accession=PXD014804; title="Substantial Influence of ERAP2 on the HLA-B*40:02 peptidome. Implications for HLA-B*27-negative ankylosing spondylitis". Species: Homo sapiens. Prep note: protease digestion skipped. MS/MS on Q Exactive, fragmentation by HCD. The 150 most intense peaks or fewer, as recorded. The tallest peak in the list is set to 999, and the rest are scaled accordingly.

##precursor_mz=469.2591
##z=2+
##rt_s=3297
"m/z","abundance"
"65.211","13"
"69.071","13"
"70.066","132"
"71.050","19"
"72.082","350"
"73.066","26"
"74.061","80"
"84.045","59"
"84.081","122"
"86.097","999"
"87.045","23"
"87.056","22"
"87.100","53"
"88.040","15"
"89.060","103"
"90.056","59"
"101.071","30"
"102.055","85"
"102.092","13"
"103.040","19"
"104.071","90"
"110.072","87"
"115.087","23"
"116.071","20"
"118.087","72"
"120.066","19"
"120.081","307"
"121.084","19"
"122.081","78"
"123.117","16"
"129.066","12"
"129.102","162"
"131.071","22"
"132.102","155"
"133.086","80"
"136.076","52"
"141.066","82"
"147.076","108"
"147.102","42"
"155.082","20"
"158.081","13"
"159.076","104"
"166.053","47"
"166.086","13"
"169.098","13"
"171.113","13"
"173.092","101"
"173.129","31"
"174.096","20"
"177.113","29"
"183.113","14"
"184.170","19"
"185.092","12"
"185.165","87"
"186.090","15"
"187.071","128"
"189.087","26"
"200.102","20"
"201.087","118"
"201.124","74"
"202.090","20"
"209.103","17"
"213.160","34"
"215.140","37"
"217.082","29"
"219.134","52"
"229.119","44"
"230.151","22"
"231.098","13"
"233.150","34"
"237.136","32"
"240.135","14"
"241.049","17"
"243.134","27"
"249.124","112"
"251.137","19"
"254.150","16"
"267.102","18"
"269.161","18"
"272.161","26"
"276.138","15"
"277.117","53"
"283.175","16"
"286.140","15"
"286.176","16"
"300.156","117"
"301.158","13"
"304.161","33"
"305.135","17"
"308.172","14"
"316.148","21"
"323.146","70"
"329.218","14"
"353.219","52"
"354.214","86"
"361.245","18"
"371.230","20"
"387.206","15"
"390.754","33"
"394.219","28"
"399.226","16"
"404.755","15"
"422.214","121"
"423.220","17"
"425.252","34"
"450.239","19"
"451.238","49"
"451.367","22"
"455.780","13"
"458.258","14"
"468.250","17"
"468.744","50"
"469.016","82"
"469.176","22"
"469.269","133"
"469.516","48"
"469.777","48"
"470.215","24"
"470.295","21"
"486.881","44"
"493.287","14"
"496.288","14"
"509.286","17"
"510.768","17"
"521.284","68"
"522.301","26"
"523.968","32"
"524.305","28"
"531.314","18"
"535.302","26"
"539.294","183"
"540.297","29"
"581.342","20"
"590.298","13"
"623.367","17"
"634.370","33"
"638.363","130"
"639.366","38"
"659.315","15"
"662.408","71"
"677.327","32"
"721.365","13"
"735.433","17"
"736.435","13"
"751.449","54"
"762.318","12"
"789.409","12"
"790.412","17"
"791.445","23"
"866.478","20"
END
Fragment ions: 118.09 -> y1 +V, 354.21 -> y3 +HV, 425.25 -> y4 +A, 539.29 -> y5 +N, 638.36 -> y6 +V, 751.45 -> y7 +L, 866.48 -> y8 +D, 187.07 -> b2 +AD, 300.16 -> b3 +L, 399.23 -> b4 +V, 721.37 -> b7 +NAH, 159.08 -> a2, 272.16 -> a3, 371.23 -> a4, 308.17 -> AHV internal, 323.15 -> NAH internal, 422.21 -> VNAH internal, 72.08 -> imm(V), 86.10 -> imm(L/I), 87.06 -> imm(N), 88.04 -> imm(D), 110.07 -> imm(H), 87.10 -> imm(L/I) isotope, 301.16 -> b3 isotope, 423.22 -> VNAH internal isotope, 540.30 -> y5 isotope, 639.37 -> y6 isotope
Proposed peptide: ADLVNAHVV
Est. probability: 99%
Molecular formula: C41H68N12O13 | Monoisotopic mass: 936.5029 Da | Error: +0.8 ppm | Cleavages seen: 8 of 8 | Protein: Uridine 5'-monophosphate synthase (UMPS, P11172) | Taxon: Homo sapiens | Order not fixed by the main ion series: none